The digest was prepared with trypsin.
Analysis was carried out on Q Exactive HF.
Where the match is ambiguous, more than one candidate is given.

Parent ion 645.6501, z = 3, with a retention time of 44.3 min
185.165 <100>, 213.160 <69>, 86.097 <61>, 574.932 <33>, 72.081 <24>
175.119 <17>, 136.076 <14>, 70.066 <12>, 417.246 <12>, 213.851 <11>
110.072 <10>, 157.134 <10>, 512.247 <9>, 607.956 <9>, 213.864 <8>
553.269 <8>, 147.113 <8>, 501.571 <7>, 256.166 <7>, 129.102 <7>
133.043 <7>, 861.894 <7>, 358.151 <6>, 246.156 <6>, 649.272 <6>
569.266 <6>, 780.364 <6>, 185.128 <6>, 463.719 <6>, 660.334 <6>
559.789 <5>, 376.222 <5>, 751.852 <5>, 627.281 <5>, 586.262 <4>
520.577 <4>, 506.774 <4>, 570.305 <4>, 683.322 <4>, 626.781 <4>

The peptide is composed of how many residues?
16 residues.

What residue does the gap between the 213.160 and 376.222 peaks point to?
Here the gap is 163.062, a match for tyrosine (Y) with its residue mass of 163.063.

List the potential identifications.
IVYGHLDNPHEQDIER [almost certain]

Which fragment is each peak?
- 175.12: y1
- 417.25: y3
- 660.33: y5
- 463.72: y7++
- 512.25: y8++
- 569.27: y9++
- 626.78: y10++
- 683.32: y11++
- 751.85: y12++
- 780.36: y13++
- 520.58: y13+++
- 861.89: y14++
- 574.93: y14+++
- 607.96: y15+++
- 213.16: b2
- 376.22: b3
- 570.31: b5
- 185.17: a2
- 358.15: internal YGH
- 70.07: imm(P)
- 72.08: imm(V)
- 86.10: imm(L/I)
- 110.07: imm(H)
- 136.08: imm(Y)
- 627.28: y10++ isotope